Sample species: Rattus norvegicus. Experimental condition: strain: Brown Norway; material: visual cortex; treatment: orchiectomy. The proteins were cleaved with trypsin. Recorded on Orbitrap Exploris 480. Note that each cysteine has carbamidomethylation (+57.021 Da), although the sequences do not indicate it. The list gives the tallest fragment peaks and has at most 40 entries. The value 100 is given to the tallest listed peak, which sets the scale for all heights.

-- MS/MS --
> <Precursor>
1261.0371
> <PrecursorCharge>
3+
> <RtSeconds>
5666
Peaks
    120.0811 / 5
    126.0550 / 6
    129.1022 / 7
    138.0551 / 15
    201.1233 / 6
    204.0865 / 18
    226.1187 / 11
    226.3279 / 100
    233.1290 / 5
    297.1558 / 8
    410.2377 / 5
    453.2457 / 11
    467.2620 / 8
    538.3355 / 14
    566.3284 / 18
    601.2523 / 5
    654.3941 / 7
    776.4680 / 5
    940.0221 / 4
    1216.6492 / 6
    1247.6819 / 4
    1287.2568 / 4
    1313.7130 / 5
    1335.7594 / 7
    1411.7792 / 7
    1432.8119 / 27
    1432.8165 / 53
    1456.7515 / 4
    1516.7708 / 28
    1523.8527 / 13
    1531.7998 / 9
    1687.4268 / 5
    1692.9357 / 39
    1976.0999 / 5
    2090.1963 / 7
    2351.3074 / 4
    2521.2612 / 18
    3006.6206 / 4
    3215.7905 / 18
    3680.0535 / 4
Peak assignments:
ion	m/z
y6	654.3941
y13	1335.7594
y14 +P	1432.8165
y16 +PY	1692.9357
y31	3215.7905
b4	410.2377
b5 +G	467.2620
b6 +V	566.3284
b8 +PL	776.4680
b20	1976.0999
a6	538.3355
int(PQA)	297.1558
int(PQAGV)	453.2457
Call: LPQAGVPLPPRVPEPSPATALPYPPLEATGLPSVVPR
How sure: 0.90
Molecular formula: C176H282N44O48 | Precursor error: -2.2 ppm | Cleavages seen: 9 of 36 | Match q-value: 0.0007 | From protein: VPS37B subunit of ESCRT-I (Vps37b, A0A8I6ACY9) | Protein's organism: Rattus norvegicus | Measured neutral mass: 3780.089 Da | Order taken from the database: L1-A4, P7-L8, P9-A20, P22-Y23, P25-L31, P32-R37